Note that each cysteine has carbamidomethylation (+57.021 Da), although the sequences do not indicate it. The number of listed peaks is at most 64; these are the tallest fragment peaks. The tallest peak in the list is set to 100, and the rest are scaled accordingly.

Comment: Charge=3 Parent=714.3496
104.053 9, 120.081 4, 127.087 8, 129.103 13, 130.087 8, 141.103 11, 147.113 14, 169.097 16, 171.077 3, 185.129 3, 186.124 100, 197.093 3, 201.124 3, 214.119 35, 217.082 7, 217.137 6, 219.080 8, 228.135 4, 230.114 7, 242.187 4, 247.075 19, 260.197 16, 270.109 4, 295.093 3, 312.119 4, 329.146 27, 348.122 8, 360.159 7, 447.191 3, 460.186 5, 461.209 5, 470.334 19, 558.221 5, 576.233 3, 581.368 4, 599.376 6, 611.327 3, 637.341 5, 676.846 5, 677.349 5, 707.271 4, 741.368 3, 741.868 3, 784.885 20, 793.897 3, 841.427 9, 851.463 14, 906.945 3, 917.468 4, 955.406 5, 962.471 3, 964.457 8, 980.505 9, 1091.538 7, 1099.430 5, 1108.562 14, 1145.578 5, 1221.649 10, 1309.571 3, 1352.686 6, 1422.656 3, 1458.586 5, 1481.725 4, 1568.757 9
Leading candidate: NVDMISEMIQEHDEPILK [almost certain, 99%]
Mods: none
Calculated mass: 2140.0180 Da
Mass error: +4.2 ppm
Matched intensity: 79%
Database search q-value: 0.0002
From protein: Nucleosome assembly protein 1-like 1 (LOC116308635, A0A6P8J4J7)
Precursor neutral mass: 2140.027 Da
Order not shown by the fragments: N1-V2, H12-D13, P15-I16
Annotation: {"a2": 186.12, "b2": 214.12, "b3": 329.15, "y13^2": 784.89, "internal DM": 247.08, "y4": 470.33, "y2": 260.20, "y1": 147.11, "y9": 1108.56, "y7": 851.46, "y1-H2O": 129.10, "y10": 1221.65, "y13": 1568.76, "imm. M": 104.05, "y14^2": 841.43, "y8": 980.51, "internal SEM": 348.12, "internal DM-CO": 219.08, "y16^2": 964.46, "y1-NH3": 130.09, "y9-NH3": 1091.54, "internal SE": 217.08, "internal DMI": 360.16, "y11": 1352.69, "y5": 599.38, "y11^2 iso1": 677.35, "b4": 460.19, "y11^2": 676.85, "internal MISE": 461.21, "y2-H2O": 242.19, "y5-H2O": 581.37, "y12": 1481.73, "b3-NH3": 312.12, "y12^2 iso1": 741.87, "internal IS": 201.12, "internal DMIS": 447.19, "y12^2": 741.37, "y10^2": 611.33, "y15^2": 906.95, "b2-NH3": 197.09}

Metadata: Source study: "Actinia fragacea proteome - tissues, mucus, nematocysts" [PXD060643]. Origin (species): Actinia fragacea. Recorded for this sample: extract: SDT buffer protein extract, trypsin digest. Protease: trypsin. The mass spectrometer used was Q Exactive HF, with HCD as the fragmentation method.